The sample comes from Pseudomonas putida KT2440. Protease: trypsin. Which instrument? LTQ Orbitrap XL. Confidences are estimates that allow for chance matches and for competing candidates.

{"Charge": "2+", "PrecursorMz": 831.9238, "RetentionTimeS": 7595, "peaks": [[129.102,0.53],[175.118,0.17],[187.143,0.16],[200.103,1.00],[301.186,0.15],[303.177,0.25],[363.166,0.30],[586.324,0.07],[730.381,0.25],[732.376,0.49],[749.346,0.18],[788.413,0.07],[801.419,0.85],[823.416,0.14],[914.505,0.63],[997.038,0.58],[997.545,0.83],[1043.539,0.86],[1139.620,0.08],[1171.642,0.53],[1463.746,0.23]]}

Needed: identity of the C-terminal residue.
R = arginine.

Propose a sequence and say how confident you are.
AQYEKEIANLAEQR (99%)

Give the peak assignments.
175.12 y1+
200.10 b2+
303.18 y2+
363.17 b3+
586.32 y10++
730.38 y6+
732.38 y12++
749.35 b6+
801.42 y7+
823.42 prec-NH3++
914.51 y8+
1043.54 y9+
1171.64 y10+
1463.75 y12+

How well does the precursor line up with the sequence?
Calculation gives m/z 831.9259, hence an error of -2.6 ppm.

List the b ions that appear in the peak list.
b2, b3 and b6.

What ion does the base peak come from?
What appears at m/z 200.103 is b2+, namely the first 2 residues (AQ), charge 1+.

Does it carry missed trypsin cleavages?
Yes, 1; the enzyme did not cut after K5.